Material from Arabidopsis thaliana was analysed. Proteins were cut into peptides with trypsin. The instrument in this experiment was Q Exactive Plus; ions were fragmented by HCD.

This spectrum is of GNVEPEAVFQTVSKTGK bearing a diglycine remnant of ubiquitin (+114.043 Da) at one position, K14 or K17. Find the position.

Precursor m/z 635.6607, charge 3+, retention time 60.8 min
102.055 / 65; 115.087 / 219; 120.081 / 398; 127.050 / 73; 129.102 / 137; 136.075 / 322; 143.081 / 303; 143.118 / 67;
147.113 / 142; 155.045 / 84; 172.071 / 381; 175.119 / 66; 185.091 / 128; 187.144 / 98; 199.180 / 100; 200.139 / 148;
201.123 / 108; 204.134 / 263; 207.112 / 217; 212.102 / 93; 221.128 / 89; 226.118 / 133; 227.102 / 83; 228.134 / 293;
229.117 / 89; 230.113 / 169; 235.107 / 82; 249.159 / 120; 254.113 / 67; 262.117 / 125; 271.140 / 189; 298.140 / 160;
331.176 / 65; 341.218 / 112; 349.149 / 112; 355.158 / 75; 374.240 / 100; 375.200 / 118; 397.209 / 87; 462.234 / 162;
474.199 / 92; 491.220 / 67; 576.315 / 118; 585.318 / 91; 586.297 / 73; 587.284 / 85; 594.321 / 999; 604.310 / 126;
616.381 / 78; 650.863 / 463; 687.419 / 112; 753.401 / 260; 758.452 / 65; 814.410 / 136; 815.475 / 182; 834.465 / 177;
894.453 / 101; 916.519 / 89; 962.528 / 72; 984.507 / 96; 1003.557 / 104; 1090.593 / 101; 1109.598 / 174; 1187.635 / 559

The ions y(1) at 147.113 and y(2) at 204.134 fit K14 and not K17. The modification is assigned to K14: GNVEPEAVFQTVSK(gg)TGK.

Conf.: 0.98
Peak identities:
102.055 → Imm-E
120.081 → Imm-F
129.102 → y(1)-H2O
147.113 → y(1)
155.045 → b(2)-NH3
172.071 → b(2)
204.134 → y(2)
254.113 → b(3)-NH3
271.140 → b(3)
298.140 → PEA internal
375.200 → VFQ internal
397.209 → PEAV internal
753.401 → y(13)(2+)
834.465 → y(7)
962.528 → y(8)
1109.598 → y(9)